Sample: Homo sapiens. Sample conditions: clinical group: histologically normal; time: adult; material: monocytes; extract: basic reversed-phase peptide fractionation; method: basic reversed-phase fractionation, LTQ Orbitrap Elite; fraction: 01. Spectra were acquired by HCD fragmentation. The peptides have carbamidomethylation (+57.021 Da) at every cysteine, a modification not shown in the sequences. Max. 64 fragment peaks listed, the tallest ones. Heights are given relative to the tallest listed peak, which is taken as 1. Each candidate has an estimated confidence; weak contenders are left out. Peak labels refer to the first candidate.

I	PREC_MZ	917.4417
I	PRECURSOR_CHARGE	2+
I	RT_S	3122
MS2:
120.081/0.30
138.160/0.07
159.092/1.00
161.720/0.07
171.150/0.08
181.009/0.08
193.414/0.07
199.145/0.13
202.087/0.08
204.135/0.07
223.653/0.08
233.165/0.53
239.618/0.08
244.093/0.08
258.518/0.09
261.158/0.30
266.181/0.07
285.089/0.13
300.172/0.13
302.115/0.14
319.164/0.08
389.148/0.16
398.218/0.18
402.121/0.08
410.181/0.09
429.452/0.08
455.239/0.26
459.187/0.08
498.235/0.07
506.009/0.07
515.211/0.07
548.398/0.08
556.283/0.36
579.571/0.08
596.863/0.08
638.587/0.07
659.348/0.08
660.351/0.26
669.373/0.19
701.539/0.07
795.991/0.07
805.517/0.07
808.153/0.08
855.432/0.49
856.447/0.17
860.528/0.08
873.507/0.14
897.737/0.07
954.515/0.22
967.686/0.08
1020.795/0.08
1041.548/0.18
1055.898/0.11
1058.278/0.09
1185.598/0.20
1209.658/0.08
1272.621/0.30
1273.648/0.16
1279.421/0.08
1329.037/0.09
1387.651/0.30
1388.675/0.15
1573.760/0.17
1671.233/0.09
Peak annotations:
mz,ion
398.218,y3 +HNK
455.239,y4 +G
556.283,y5 +T
669.373,y6 +I
855.432,y8 +GE
954.515,y9 +V
1041.548,y10 +S
1185.598,y12 +GS
1272.621,y13 +S
1387.651,y14 +D
261.158,b2 +FL
1573.760,b15
233.165,a2
300.172,int. LW
302.115,int. WD
389.148,int. WDS
410.181,int. TGHN
120.081,imm(F)
159.092,imm(W)
Potential peptides:
1. FLWDSGSSVGEITGHNK 0.99
Mods: none
Chemical formula: C81H120N22O27
Matched intensity: 57%
Backbone bonds with an ion: 12 of 16
Organism: Homo sapiens
Residues whose order the peaks leave open: F1-L2, G6-S7, G10-E11, N16-K17